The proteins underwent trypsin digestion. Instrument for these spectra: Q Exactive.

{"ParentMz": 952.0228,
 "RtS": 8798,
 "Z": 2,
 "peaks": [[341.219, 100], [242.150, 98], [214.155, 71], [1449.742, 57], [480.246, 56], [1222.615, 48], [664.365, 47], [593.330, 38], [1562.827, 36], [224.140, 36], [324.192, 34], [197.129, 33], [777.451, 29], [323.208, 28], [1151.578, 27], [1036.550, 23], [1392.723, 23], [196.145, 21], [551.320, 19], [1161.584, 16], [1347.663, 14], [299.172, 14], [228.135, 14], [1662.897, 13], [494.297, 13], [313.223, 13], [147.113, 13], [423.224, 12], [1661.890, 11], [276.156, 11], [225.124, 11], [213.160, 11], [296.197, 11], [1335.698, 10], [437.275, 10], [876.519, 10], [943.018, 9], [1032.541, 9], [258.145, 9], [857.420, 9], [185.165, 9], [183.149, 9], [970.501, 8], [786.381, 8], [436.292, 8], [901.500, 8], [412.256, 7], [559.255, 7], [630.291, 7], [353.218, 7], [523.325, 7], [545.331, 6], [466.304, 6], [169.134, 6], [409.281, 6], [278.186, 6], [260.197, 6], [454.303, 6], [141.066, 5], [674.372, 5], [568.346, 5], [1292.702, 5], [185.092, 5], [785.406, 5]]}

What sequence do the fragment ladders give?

From precursor m/z 952.0228 and charge 2+, the neutral mass comes to 1902.031 Da.

Take water plus a proton (19.018) as the start and read the y series from the C-terminus:
y1 147.113: +128.095 = K
y2 276.156: +129.043 = E
y3 423.224: +147.068 = F
y4 480.246: +57.022 = G
y5 593.330: +113.084 = L/I
y6 664.365: +71.035 = A
y7 777.451: +113.086 = L/I
y8 876.519: +99.068 = V
y9 1036.550: +160.031 = C(+57.02)
y10 1151.578: +115.028 = D
y11 1222.615: +71.037 = A
y12 1335.698: +113.083 = L/I
y13 1392.723: +57.025 = G
y14 1449.742: +57.019 = G
y15 1562.827: +113.085 = L/I
y16 1661.890: +99.063 = V
From the final y ion to the whole peptide (MH+): 241.15 = maybe L/I + Q; order not shown

b ions in order from the N-terminus, measured from a proton (1.007):
b2 242.150: +241.143 = maybe L/I + Q; order not shown
b3 341.219: +99.069 = V
b4 454.303: +113.084 = L/I
b ion 568.346: +114.043 = maybe N, or G + G

Reading, N- to C-terminus: <gap 241.143>VLGGLADC(cam)VLALGFEK (unresolved stretches are given as masses). Mass does not tell L from I, so L stands for either.

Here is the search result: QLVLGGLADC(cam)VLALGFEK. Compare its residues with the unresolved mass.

The gap of 241.143 is QL, calculated 241.143.
Its calculated mass is 1902.028 Da, and the precursor gives 1902.031.

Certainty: 99%
Marked peaks: {"y1+ +K": 147.113, "y2+ +E": 276.156, "y3+ +F": 423.224, "y4+ +G": 480.246, "y5+ +L": 593.330, "y6+ +A": 664.365, "y7+ +L": 777.451, "y8+ +V": 876.519, "y9+ +C(cam)": 1036.550, "y10+ +D": 1151.578, "y11+ +A": 1222.615, "y12+ +L": 1335.698, "y13+ +G": 1392.723, "y14+ +G": 1449.742, "y15+ +L": 1562.827, "y16+ +V": 1661.890, "b2+ +QL": 242.150, "b3+ +V": 341.219, "b4+ +L": 454.303, "b6+ +GG": 568.346, "y2-H2O+": 258.145, "b2-H2O+": 224.140, "b2-NH3+": 225.124, "b3-H2O+": 323.208, "b3-NH3+": 324.192, "b4-H2O+": 436.292, "b4-NH3+": 437.275, "b5-NH3+": 494.297, "b6-NH3+": 551.320, "b13-H2O+": 1292.702, "a2+": 214.155, "a3+": 313.223, "p-H2O++": 943.018, "internal-LV-CO": 185.165, "internal-LV": 213.160, "internal-LGG": 228.135, "internal-GGLA": 299.172, "y16+ iso1": 1662.897}